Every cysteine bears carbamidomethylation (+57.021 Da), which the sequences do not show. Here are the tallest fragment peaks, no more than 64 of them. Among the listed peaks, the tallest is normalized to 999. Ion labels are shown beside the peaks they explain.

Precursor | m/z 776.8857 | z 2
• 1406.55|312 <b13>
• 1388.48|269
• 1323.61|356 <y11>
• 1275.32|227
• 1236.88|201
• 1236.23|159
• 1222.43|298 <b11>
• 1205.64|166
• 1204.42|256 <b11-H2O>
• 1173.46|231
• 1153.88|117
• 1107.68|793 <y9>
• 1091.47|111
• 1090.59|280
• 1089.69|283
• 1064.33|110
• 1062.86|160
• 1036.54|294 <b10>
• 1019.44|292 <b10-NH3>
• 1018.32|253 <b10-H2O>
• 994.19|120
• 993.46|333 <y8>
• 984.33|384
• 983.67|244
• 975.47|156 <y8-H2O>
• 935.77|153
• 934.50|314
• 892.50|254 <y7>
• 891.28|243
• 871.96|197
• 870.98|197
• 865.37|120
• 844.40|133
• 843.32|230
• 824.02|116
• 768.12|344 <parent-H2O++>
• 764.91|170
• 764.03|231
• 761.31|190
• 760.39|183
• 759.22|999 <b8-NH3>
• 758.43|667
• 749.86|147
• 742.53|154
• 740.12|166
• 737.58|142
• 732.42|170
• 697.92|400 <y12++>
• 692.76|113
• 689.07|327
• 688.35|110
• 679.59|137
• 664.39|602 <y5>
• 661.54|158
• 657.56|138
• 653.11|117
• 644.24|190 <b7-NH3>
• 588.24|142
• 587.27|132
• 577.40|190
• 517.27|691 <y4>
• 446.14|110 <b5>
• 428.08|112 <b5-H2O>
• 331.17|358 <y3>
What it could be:
1) ASASENTDLFWALK (prob. 99%)
Modified residues: none; Intensity explained: 46%; Backbone bonds with an ion: 9 of 13; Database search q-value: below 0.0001; Observed mass: 1551.757 Da; Order not fixed by the main ion series: A1-S2, S4-E5, D8-L9, A12-L13

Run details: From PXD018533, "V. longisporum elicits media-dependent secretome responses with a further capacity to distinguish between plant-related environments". The sample originates from Verticillium longisporum. Sample details: strain: Vl43; material: culture supernatant (exoproteome); medium: simulated xylem medium; time: 4 days in test medium after 4 days pre-culture. Proteins were cut into peptides with trypsin. Setup: LTQ Orbitrap Velos, CID. MS2 resolution: low (0.5 m/z tolerance).